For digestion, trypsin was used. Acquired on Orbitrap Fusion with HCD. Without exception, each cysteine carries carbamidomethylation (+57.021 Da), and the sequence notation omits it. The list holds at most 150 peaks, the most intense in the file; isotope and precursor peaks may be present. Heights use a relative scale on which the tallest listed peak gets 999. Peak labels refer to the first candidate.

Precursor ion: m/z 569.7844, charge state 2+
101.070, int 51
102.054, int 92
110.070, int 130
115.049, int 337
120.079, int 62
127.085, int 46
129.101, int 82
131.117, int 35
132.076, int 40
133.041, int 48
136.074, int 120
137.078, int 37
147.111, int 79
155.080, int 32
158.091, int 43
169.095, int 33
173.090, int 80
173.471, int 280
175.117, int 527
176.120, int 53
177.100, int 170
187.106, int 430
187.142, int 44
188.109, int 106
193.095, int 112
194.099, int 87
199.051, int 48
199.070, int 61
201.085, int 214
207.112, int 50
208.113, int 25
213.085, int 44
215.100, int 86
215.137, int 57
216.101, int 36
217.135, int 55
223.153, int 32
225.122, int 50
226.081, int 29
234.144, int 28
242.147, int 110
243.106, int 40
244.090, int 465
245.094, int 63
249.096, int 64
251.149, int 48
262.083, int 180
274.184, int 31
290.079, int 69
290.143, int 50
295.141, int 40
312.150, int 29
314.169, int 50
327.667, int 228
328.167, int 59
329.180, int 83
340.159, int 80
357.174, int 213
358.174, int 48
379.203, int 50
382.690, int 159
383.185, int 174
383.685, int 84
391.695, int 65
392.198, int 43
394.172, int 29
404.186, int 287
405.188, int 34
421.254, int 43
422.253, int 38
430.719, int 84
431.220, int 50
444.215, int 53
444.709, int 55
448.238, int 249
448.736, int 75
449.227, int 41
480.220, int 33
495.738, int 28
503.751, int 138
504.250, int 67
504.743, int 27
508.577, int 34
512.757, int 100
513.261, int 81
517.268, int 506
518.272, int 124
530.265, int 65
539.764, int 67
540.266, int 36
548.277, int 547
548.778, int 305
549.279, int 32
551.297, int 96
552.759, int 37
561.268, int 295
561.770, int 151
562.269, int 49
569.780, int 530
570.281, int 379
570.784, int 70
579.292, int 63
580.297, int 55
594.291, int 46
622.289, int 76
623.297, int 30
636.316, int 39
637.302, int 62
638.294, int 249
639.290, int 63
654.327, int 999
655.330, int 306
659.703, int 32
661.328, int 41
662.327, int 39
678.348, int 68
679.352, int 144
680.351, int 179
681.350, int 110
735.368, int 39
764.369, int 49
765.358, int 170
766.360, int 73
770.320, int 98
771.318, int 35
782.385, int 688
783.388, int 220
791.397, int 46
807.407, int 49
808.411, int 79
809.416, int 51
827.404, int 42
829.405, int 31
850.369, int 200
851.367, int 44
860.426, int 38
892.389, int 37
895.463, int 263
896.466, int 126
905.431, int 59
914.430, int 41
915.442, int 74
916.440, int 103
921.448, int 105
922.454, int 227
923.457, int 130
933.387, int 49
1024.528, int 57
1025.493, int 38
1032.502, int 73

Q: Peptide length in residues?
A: Length: 9 residues.

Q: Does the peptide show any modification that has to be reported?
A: Yes, it has carbamylation on the N-terminus.

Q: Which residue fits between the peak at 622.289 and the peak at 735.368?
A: For a gap of 113.079, the match is leucine or isoleucine (L/I), with residue mass 113.084.

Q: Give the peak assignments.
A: y1+ (175.117) | y2+ (290.143) | y3+ (404.186) | y4+ (517.268) | y5+ (654.327) | y5++ (327.667) | y6+ (782.385) | y6++ (391.695) | y7+ (895.463) | y7++ (448.238) | y8++ (512.757) | b1+ (115.049) | b2+ (244.090) | b3+ (357.174) | b5+ (622.289) | b6+ (735.368) | y1-NH3+ (158.091) | y5-H2O+ (636.316) | y5-NH3+ (637.302) | y6-H2O+ (764.369) | y6-NH3+ (765.358) | y6-H2O++ (382.690) | y6-NH3++ (383.185) | y8-H2O++ (503.751) | b2-H2O+ (226.081) | a3+ (329.180) | a5+ (594.291) | prec-NH3++ (561.268) | prec++ (569.780) | internal-HL-CO (223.153) | internal-LQ (242.147) | internal-HL (251.149) | internal-LQH (379.203) | Q immonium (101.070) | E immonium (102.054) | H immonium (110.070) | y1+ isotope (176.120) | b2+ isotope (245.094) | y5++ isotope (328.167) | b3+ isotope (358.174) | y6-NH3++ isotope (383.685) | y6++ isotope (392.198) | y3+ isotope (405.188) | y7++ isotope (448.736) | y8-H2O++ isotope (504.250) | y8++ isotope (513.261) | y4+ isotope (518.272) | prec-NH3++ isotope (561.770) | prec-NH3++ 2nd isotope (562.269) | prec++ isotope (570.281) | prec++ 2nd isotope (570.784) | b5+ isotope (623.297) | y5+ isotope (655.330) | y6-NH3+ isotope (766.360) | y6+ isotope (783.388) | y7+ isotope (896.466)

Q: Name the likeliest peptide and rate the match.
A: [+43.0058]-AELQHLNDR
How sure: highly likely, 90%
Alternatives: none close

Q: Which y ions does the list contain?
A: y1, y2, y3, y4, y5, y6, y7 and y8.

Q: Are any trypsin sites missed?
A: None present.